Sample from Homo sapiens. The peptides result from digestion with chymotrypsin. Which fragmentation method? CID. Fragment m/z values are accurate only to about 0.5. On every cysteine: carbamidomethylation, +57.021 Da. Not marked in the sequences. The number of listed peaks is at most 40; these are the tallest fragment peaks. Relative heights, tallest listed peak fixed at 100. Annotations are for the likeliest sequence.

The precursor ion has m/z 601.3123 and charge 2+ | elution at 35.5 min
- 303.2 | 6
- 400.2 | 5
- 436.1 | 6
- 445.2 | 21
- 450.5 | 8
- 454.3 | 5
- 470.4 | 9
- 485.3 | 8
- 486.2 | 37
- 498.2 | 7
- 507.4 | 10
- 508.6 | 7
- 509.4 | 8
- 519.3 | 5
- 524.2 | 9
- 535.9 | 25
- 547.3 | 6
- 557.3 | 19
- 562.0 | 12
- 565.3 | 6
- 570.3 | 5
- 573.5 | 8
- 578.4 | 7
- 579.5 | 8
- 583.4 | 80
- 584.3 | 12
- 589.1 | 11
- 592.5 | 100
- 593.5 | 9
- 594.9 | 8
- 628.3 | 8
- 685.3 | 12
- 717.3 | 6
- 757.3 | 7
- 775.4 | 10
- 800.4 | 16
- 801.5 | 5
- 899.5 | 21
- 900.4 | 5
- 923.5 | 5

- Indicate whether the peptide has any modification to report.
  None.

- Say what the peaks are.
  592.5  prec-H2O++
535.9  b(10)++
899.5  b(8)
800.4  b(7)
685.3  b(6)
507.4  b(9)++
485.3  b(4)
303.2  y(3)
717.3  y(7)
801.5  b(7) iso1
570.3  y(6)-H2O

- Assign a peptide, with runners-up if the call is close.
  1. RQTVEADVNGL [99%]

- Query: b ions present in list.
  b4, b6, b7, b8, b9 and b10.

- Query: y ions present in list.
  y3 and y7.

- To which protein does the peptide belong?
  Keratin, type I cytoskeletal 16 (KRT16, P08779), residues 213 to 223.

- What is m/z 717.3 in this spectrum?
  m/z 717.3 = y(7); the last 7 residues (EADVNGL), charge 1+.